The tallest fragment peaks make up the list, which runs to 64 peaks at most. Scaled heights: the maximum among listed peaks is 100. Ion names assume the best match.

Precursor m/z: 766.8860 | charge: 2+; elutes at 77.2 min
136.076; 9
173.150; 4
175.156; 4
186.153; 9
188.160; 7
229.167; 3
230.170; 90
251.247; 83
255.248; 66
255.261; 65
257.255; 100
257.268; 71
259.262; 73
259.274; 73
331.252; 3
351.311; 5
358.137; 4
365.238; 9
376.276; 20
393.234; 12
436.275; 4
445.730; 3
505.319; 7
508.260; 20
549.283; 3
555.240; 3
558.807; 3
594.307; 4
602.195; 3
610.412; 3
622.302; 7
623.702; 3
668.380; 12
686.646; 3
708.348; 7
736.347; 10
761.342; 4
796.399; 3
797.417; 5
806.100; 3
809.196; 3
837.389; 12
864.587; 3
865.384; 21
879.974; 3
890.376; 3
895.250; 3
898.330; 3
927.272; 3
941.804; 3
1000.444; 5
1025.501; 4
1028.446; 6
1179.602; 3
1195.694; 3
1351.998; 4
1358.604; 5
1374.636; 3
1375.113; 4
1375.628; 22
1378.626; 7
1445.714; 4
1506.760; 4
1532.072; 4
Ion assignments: [(376.276, "y1"), (505.319, "y2"), (668.380, "y3"), (797.417, "y4"), (1025.501, "y6"), (393.234, "b1"), (508.260, "b2"), (622.302, "b3"), (736.347, "b4"), (865.384, "b5"), (1028.446, "b6"), (365.238, "a1"), (594.307, "a3"), (708.348, "a4"), (837.389, "a5"), (136.076, "Imm-Y"), (230.170, "tag ion")]
Candidate peptides:
1) (tmt)-YDNNEYEK(tmt): 99%
Modifications: a TMT 6/10/11-plex tag on the N-terminus and a TMT 6/10/11-plex tag on K8; Elemental formula: C62[13C]8H103N13[15N]2O23; Precursor error: +0.9 ppm; Matched intensity: 27%; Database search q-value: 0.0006; Taxon: Mytilus galloprovincialis

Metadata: The biological material was derived from Mytilus galloprovincialis. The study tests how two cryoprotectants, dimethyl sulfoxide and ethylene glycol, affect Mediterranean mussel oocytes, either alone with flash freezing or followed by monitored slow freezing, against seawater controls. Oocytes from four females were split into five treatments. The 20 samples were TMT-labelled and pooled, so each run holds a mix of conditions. Sample conditions: material: oocytes; multiplexed conditions: seawater control, DMSO 1.5 M, ethylene glycol 1.5 M, each cryoprotectant with flash freezing or monitored slow freezing; fraction: 2. Protease for the digest: trypsin. MS instrument: LTQ Orbitrap Elite.